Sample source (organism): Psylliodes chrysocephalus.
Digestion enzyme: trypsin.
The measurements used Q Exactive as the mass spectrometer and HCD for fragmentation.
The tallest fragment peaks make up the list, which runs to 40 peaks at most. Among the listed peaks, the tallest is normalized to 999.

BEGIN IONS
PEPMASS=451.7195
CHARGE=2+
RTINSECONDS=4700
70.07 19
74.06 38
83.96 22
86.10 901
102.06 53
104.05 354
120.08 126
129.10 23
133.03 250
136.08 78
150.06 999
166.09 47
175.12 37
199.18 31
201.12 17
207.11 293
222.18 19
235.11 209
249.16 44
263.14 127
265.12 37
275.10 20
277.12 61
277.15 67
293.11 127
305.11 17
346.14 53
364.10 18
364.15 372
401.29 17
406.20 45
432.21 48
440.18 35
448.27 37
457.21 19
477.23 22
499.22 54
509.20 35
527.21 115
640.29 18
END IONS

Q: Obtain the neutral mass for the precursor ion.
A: The calculation (m/z − 1.00728) × 2 returns 901.424 Da.

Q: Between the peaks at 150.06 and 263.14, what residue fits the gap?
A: The residue matching the gap of 113.08 is leucine or isoleucine (L/I), residue mass 113.08.

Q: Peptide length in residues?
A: Number of residues: 7.

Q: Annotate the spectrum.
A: 150.06 (y1 +M), 263.14 (y2 +L), 235.11 (b2 +SF), 364.15 (b3 +E), 527.21 (b4 +Y), 640.29 (b5 +L), 346.14 (b3-18), 509.20 (b4-18), 207.11 (a2), 499.22 (a4), 249.16 (int(YL-28)), 265.12 (int(EY-28)), 275.10 (int(EY-18)), 277.12 (int(FE)), 277.15 (int(YL)), 293.11 (int(EY)), 406.20 (int(EYL)), 440.18 (int(FEY)), 86.10 (L/I immonium), 102.06 (E immonium), 104.05 (M immonium), 120.08 (F immonium), 136.08 (Y immonium)

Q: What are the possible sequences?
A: SFEYLLM
Posterior probability: 95%

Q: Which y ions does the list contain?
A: y1 and y2.

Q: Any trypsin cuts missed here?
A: Zero.

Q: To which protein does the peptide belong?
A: Ferritin (PSYICH_LOCUS2826, A0A9P0CJ53), residues 67 to 73.